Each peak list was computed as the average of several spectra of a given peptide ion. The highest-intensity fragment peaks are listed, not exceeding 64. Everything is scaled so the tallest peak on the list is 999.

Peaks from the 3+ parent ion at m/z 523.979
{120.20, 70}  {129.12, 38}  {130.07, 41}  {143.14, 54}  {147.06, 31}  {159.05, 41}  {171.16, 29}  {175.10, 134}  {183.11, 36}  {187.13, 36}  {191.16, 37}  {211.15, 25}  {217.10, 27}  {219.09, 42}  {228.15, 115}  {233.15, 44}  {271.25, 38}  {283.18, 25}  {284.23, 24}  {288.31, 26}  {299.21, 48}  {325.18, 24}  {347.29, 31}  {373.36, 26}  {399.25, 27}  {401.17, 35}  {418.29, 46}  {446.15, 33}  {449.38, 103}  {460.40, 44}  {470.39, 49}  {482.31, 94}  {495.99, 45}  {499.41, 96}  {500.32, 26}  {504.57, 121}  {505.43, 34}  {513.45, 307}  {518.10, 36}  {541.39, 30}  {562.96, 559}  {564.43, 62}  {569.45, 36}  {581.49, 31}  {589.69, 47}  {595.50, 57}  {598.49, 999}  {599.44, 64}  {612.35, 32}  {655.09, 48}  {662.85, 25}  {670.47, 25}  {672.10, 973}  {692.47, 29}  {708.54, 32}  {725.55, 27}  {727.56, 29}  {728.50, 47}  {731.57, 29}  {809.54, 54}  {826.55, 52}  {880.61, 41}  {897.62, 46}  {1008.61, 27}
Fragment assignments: y1 +R = 175.10 | y4 +PAR = 499.41 | y5 +L = 612.35 | y6 +L = 725.55 | y7 +T = 826.55 | y8 +A = 897.62 | y8^2 = 449.38 | y9^2 +Q = 513.45 | y10^2 +V = 562.96 | y11^2 +A = 598.49 | y12^2 +F = 672.10 | y13^2 +L = 728.50 | b3 +GGL = 228.15 | y4-NH3 = 482.31 | y9-H2O^2 = 504.57 | F immonium = 120.20 | y4 13C = 500.32
Sequence: GGLFAVQATLLPARR - 99%
Chemical formula: C71H120N22O18
Residues the ladder does not order: P12-R14

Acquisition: The sample under study is from Zea mays. The fragments were produced by HCD. Fragment tolerance: 0.5 m/z.